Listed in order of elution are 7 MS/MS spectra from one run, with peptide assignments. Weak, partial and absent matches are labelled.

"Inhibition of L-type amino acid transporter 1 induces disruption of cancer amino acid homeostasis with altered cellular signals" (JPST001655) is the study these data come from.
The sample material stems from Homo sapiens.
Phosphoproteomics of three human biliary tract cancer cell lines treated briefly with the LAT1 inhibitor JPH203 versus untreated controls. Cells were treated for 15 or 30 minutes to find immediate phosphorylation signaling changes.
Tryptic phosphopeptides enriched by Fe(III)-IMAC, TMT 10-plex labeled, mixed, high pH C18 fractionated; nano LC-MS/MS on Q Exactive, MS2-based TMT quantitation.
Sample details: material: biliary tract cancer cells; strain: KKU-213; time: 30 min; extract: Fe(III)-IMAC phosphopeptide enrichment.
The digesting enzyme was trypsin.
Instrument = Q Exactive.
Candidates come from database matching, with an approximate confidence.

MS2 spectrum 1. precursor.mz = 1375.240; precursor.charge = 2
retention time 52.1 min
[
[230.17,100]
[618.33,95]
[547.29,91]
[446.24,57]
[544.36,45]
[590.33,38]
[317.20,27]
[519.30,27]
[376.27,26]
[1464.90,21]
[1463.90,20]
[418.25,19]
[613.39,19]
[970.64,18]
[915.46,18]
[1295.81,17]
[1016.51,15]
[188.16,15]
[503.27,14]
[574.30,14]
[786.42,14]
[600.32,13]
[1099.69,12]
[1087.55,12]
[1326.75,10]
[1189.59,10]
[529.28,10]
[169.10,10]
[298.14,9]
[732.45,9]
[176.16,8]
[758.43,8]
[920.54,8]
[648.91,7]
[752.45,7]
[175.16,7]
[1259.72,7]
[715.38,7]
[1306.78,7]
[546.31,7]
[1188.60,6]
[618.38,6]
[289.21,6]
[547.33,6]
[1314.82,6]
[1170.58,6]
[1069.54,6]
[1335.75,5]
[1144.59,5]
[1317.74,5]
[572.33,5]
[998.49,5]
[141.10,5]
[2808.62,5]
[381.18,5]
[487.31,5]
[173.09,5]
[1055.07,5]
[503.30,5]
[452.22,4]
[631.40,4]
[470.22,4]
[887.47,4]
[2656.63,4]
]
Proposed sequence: [TMT6plex]-SETAPAETATPAPVEK[TMT6plex]S[Phospho]PAK[TMT6plex]
How sure: very high, 99%
Could also be: -
Cleavages seen: 12 of 19 | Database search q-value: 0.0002 | Taxon: Homo sapiens
Peaks accounted for: 230.17 = intact tag, 618.33 = b4, 547.29 = b3, 446.24 = b2, 544.36 = y3, 590.33 = a4, 317.20 = b1, 519.30 = a3, 376.27 = y1, 1464.90 = y10-H3PO4 isotope, 1463.90 = y10-H3PO4, 418.25 = a2, 613.39 = y4-H3PO4, 970.64 = y5-H3PO4, 915.46 = b7, 1295.81 = y8-H3PO4, 1016.51 = b8, 786.42 = b6, 600.32 = b4-H2O, 1099.69 = y6-H3PO4, 1087.55 = b9, 529.28 = b3-H2O, 169.10 = int(AP), 298.14 = int(PAE), 732.45 = y10-H3PO4++, 758.43 = a6, 715.38 = b5, 1188.60 = b10, 289.21 = a1, 1170.58 = b10-H2O, 1069.54 = b9-H2O, 998.49 = b8-H2O, 141.10 = int(AP-CO), 487.31 = int(EK[TMT6plex]), 173.09 = int(TA), 470.22 = int(PAETA), 887.47 = a7

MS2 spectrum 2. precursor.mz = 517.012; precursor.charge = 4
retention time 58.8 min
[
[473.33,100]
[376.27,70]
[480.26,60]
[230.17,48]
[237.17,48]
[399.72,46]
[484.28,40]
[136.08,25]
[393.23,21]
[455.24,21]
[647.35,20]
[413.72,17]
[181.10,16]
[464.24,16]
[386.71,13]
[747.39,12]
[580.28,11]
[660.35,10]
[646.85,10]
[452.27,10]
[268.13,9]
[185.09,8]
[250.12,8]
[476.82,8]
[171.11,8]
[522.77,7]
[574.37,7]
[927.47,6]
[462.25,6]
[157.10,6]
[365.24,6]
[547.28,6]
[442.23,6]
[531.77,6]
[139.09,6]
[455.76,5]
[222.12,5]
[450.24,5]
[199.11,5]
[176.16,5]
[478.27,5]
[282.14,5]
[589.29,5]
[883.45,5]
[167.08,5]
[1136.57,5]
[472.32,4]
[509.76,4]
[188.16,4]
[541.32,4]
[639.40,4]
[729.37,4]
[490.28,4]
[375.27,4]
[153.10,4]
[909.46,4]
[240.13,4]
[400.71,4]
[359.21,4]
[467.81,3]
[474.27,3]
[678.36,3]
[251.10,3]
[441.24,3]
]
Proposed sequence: [TMT6plex]-YSPTS[Phospho]PTYSPTTPK[TMT6plex]
How sure: moderate, 65%
Could also be: [TMT6plex]-YSPTSPTYS[Phospho]PTTPK[TMT6plex] [very low, 20%]; [TMT6plex]-YSPTSPT[Phospho]YSPTTPK[TMT6plex] [very low, 5%]
Taxon: Homo sapiens
Peaks accounted for (best match): 473.33 = y2, 376.27 = y1, 480.26 = b2, 230.17 = intact tag, 237.17 = y2++, 136.08 = imm(Y), 393.23 = b1, 181.10 = int(PT-H2O), 747.39 = b5-H3PO4, 660.35 = b4-H2O, 452.27 = a2, 185.09 = int(SP), 171.11 = int(PT-CO), 574.37 = y3, 462.25 = b2-H2O, 157.10 = int(SP-CO), 365.24 = a1, 199.11 = int(PT), 167.08 = int(SP-H2O), 678.36 = b4, 251.10 = int(YS)

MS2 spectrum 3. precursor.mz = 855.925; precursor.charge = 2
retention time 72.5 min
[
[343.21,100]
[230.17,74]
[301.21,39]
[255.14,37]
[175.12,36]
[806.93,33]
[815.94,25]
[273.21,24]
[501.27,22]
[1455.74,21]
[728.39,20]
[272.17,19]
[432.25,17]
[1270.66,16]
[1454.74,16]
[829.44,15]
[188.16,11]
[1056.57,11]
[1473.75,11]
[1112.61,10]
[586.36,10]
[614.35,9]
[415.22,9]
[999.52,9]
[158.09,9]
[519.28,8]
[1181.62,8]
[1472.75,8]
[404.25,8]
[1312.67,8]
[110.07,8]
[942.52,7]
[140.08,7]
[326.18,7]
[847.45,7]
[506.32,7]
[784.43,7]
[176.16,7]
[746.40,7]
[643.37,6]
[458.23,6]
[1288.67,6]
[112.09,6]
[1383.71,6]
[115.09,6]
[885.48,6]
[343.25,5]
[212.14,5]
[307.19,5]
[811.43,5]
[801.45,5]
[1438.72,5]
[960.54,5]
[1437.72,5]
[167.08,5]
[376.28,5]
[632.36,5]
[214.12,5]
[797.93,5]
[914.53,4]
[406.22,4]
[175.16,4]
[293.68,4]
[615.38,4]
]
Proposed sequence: [TMT6plex]-AMS[Phospho]LNTLNVDAPR
How sure: high, 95%
Could also be: -
Cleavages seen: 10 of 12 | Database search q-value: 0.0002 | Taxon: Homo sapiens
Peaks accounted for: 343.21 = y3, 230.17 = intact tag, 301.21 = b1, 255.14 = y2-NH3, 175.12 = y1, 806.93 = parent-H3PO4++, 273.21 = a1, 501.27 = b3-H3PO4, 728.39 = b5-H3PO4, 272.17 = y2, 432.25 = b2, 1270.66 = b10-H3PO4, 829.44 = b6-H3PO4, 1056.57 = b8-H3PO4, 1112.61 = y10, 614.35 = b4-H3PO4, 999.52 = y9, 158.09 = y1-NH3, 1181.62 = y11-H3PO4, 404.25 = a2, 1312.67 = y12-H3PO4, 942.52 = b7-H3PO4, 326.18 = y3-NH3, 784.43 = y7, 458.23 = y4, 112.09 = imm(R-NH3), 885.48 = y8, 214.12 = int(NV)

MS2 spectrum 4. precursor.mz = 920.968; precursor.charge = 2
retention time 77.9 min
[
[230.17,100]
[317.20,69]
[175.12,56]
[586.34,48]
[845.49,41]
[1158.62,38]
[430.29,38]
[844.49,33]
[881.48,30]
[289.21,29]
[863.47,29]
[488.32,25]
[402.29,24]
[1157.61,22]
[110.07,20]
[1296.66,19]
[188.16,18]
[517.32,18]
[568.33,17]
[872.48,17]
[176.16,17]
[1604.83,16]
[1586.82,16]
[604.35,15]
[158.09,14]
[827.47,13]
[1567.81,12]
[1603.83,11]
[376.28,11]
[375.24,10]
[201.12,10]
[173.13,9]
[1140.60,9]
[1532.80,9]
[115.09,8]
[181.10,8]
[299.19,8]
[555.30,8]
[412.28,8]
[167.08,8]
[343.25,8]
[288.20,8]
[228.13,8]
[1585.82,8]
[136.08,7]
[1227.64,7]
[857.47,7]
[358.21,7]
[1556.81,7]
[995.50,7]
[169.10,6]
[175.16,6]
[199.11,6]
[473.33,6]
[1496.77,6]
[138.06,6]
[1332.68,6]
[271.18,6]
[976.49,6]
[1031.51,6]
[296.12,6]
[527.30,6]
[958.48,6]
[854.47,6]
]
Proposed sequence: [TMT6plex]-SLSS[Phospho]PTDNLELSLR
How sure: high, 95%
Could also be: [TMT6plex]-SLSSPT[Phospho]DNLELSLR [very low, 5%]
Cleavages seen: 9 of 13 | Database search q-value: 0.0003 | Taxon: Homo sapiens
Peaks accounted for (best match): 230.17 = intact tag, 317.20 = b1, 175.12 = y1, 586.34 = b4-H3PO4, 430.29 = b2, 844.49 = y7, 289.21 = a1, 488.32 = y4, 402.29 = a2, 1157.61 = y10, 517.32 = b3, 158.09 = y1-NH3, 827.47 = y7-NH3, 375.24 = y3, 201.12 = int(LS), 173.13 = int(LS-CO), 181.10 = int(PT-H2O), 412.28 = b2-H2O, 288.20 = y2, 228.13 = int(NL), 358.21 = y3-NH3, 199.11 = int(PT), 271.18 = y2-NH3

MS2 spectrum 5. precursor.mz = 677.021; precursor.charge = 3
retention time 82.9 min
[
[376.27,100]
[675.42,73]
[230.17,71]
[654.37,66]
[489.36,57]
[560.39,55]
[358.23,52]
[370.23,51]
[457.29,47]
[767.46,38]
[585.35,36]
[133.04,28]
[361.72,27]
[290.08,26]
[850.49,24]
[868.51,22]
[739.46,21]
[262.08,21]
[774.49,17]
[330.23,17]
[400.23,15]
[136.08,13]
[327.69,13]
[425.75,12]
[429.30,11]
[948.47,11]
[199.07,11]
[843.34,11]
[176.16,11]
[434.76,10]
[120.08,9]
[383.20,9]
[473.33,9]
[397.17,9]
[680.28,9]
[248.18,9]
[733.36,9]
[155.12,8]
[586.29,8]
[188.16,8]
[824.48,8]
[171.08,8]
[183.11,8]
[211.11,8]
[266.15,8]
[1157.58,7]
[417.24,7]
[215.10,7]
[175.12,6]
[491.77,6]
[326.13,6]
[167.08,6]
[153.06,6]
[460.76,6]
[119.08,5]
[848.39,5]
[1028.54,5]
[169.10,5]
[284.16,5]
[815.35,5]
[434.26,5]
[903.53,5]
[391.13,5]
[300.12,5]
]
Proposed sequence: [TMT6plex]-QVQS[Phospho]LTC[Carbamidomethyl]EVDALK[TMT6plex]
How sure: very high, 99%
Could also be: -
Cleavages seen: 9 of 12 | Taxon: Homo sapiens
Peaks accounted for: 376.27 = y1, 675.42 = y4, 230.17 = intact tag, 654.37 = b4-H3PO4, 489.36 = y2, 560.39 = y3, 358.23 = b1, 457.29 = b2, 767.46 = b5-H3PO4, 585.35 = b3, 133.04 = imm(C(cam)), 290.08 = int(C[Carbamidomethyl]E), 868.51 = b6-H3PO4, 262.08 = int(TC[Carbamidomethyl]), 774.49 = y5, 330.23 = a1, 429.30 = a2, 948.47 = b6-H2O, 1157.58 = b8-H3PO4, 215.10 = int(VD), 1028.54 = b7-H3PO4, 903.53 = y6, 391.13 = int(TC[Carbamidomethyl]E)

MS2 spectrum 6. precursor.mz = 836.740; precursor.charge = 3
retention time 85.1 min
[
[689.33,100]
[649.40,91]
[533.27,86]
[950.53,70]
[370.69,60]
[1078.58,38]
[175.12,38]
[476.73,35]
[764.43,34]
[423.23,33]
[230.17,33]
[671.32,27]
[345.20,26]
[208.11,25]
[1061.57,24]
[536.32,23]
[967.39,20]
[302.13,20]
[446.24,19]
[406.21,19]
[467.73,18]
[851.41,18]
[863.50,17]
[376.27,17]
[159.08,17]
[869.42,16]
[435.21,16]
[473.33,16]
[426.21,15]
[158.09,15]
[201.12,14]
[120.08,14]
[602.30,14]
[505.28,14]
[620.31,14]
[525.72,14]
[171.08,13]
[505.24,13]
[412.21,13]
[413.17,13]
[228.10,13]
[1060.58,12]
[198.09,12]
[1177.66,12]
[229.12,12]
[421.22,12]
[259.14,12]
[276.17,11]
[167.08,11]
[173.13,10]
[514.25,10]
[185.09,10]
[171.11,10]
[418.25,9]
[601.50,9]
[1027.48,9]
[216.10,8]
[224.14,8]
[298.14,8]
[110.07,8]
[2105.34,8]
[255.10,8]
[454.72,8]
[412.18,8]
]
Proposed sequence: [TMT6plex]-DTSSS[Phospho]PTTGSTVQSVDLIFTR
How sure: high, 95%
Could also be: -
Cleavages seen: 14 of 20 | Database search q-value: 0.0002 | Taxon: Homo sapiens
Peaks accounted for: 689.33 = b5-H3PO4, 649.40 = y5, 533.27 = b3, 950.53 = y8, 1078.58 = y9, 175.12 = y1, 764.43 = y6, 423.23 = y3, 230.17 = intact tag, 345.20 = b1, 1061.57 = y9-NH3, 536.32 = y4, 967.39 = b7-H2O, 302.13 = int(SVD), 446.24 = b2, 406.21 = y3-NH3, 863.50 = y7, 159.08 = int(TG), 158.09 = y1-NH3, 201.12 = int(TV), 120.08 = imm(F), 602.30 = b4-H2O, 505.28 = a3, 620.31 = b4, 1060.58 = y9-H2O, 198.09 = int(QS-H2O), 1177.66 = y10, 229.12 = int(DL), 259.14 = y2-NH3, 276.17 = y2, 173.13 = int(TV-CO), 418.25 = a2, 216.10 = int(QS)

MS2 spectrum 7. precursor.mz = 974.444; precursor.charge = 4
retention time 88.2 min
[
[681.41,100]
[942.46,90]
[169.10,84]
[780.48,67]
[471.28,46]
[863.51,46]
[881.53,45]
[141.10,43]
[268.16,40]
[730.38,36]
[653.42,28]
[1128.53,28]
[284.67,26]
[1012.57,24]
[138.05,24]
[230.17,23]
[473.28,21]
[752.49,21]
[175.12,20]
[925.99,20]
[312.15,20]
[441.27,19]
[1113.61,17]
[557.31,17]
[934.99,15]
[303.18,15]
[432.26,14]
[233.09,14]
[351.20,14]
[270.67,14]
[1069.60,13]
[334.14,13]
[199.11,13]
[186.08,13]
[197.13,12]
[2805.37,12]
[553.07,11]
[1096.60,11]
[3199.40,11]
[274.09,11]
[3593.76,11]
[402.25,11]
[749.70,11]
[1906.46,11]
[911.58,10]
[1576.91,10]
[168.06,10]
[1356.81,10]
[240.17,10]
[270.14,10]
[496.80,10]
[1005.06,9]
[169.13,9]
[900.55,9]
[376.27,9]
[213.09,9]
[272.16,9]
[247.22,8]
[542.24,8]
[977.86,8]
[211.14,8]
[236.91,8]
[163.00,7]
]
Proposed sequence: [TMT6plex]-GPSPLVTMTPAVPAVT[Phospho]PVDEES[Phospho]SDGEPDQEAVQR
How sure: very low, 35%
Could also be: [TMT6plex]-GPSPLVTMTPAVPAVT[Phospho]PVDEESS[Phospho]DGEPDQEAVQR [very low, 35%]; [TMT6plex]-GPSPLVTMTPAVPAVTPVDEES[Phospho]S[Phospho]DGEPDQEAVQR [very low, 15%]
Taxon: Homo sapiens
Peaks accounted for (best match): 681.41 = b5, 942.46 = y8, 169.10 = int(PA), 780.48 = b6, 471.28 = b3, 863.51 = b7-H2O, 881.53 = b7, 141.10 = int(PA-CO), 268.16 = int(PAV), 730.38 = y6, 653.42 = a5, 1128.53 = y10, 1012.57 = b8, 230.17 = intact tag, 473.28 = y4, 752.49 = a6, 175.12 = y1, 312.15 = int(PVD), 1113.61 = b9, 303.18 = y2, 233.09 = int(TM), 334.14 = int(TMT), 199.11 = int(TP), 197.13 = int(VP), 402.25 = y3, 270.14 = int(TPA), 169.13 = int(VP-CO), 213.09 = int(PD), 211.14 = int(PL)